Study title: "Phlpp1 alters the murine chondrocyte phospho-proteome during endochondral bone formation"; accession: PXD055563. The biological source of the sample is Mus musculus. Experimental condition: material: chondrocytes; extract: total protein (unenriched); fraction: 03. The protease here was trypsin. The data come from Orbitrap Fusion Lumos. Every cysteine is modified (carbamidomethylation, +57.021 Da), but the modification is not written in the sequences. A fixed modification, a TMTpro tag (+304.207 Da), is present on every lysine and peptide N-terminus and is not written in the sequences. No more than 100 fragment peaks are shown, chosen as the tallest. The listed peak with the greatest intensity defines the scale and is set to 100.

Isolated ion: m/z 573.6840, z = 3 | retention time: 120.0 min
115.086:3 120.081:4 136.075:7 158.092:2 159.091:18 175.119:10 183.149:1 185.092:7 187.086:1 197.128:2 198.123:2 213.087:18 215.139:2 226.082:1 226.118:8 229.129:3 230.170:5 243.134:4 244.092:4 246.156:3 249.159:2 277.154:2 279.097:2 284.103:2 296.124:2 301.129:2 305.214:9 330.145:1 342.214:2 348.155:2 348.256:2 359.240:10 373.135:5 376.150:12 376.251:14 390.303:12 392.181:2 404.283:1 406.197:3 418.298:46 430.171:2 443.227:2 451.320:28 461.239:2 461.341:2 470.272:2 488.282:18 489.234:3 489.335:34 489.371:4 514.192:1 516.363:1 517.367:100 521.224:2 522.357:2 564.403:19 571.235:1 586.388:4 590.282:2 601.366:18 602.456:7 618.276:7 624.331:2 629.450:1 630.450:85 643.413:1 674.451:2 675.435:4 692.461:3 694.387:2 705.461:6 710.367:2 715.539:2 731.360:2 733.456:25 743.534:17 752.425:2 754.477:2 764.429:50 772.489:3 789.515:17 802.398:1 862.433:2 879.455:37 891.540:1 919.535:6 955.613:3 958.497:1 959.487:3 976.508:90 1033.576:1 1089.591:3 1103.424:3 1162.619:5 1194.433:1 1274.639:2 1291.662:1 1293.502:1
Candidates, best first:
#1 IVILPDYLEIAR - 0.99
Mods: only the fixed ones; Error: -0.1 ppm; Intensity explained: 69%; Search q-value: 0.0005; Source protein: Ubiquitin carboxyl-terminal hydrolase 5 (Usp5, P56399); Measured neutral mass: 1718.030 Da
Explained peaks: 136.075: Imm-Y | 158.092: y1-NH3 | 175.119: y1 | 185.092: internal-PD-CO | 213.087: internal-PD | 215.139: internal-LE-CO | 229.129: y2-NH3 | 243.134: internal-LE | 246.156: y2 | 249.159: internal-YL-CO | 277.154: internal-YL | 279.097: internal-DY | 305.214: whole tag | 342.214: y3-NH3 | 359.240: y3 | 376.150: internal-PDY | 390.303: a1 | 392.181: internal-DYL | 406.197: internal-YLE | 418.298: b1 | 470.272: y4-H2O | 488.282: y4 | 489.234: internal-LPDY | 489.371: a2 | 517.367: b2 | 521.224: internal-DYLE | 601.366: y5 | 602.456: a3 | 618.276: internal-PDYLE | 630.450: b3 | 715.539: a4 | 731.360: internal-PDYLEI | 743.534: b4 | 764.429: y6 | 862.433: y7-NH3 | 879.455: y7 | 955.613: b6 | 958.497: y8-H2O | 959.487: y8-NH3 | 976.508: y8 | 1089.591: y9